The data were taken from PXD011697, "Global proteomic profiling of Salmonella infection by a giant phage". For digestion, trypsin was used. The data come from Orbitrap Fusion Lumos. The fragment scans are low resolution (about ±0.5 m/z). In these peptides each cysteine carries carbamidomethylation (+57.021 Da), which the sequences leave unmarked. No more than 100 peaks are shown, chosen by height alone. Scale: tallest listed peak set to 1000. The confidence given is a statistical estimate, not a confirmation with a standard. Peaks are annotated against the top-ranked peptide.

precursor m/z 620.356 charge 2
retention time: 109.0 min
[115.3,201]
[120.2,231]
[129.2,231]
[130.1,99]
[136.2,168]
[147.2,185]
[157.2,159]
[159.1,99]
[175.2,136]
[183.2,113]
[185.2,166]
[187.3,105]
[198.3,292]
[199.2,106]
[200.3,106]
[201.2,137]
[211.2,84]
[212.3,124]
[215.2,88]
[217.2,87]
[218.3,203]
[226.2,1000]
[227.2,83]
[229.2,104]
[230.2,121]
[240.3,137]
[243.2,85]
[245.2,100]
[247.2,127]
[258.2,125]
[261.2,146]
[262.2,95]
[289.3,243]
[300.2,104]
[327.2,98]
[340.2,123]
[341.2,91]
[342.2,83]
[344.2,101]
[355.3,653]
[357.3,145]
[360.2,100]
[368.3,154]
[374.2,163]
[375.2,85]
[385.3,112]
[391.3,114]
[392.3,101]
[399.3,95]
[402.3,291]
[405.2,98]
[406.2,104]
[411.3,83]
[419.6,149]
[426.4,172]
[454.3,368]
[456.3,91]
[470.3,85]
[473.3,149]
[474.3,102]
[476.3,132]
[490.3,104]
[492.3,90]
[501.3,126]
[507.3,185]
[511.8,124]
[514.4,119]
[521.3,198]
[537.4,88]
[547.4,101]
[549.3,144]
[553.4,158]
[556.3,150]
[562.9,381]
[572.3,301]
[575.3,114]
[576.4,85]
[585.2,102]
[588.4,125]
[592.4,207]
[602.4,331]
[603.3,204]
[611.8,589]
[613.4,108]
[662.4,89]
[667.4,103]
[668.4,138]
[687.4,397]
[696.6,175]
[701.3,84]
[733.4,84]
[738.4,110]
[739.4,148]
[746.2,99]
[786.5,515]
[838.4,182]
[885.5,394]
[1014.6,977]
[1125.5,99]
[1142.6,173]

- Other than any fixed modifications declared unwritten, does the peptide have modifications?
  No, nothing to report.

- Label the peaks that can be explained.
  y1 +K at 147.2; y2 +A at 218.3; y3 +A at 289.3; y4 +L at 402.3; y5 +V at 501.3; y6 +A at 572.3; y7 +D at 687.4; y8 +V at 786.5; y9 +V at 885.5; y10 +E at 1014.6; y11 +Q at 1142.6; b2 +PQ at 226.2; b3 +E at 355.3; b4 +V at 454.3; b5 +V at 553.4; b6 +D at 668.4; b7 +A at 739.4; b8 +V at 838.4; y1-H2O at 129.2; y2-H2O at 200.3; y2-NH3 at 201.2; a2 at 198.3; a3 at 327.2; a4 at 426.4; parent-H2O^2 at 611.8

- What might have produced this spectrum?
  {"PQEVVDAVLAAK": "90%"}

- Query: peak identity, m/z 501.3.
  The ion y5 accounts for m/z 501.3: the last 5 residues (VLAAK), charge 1+.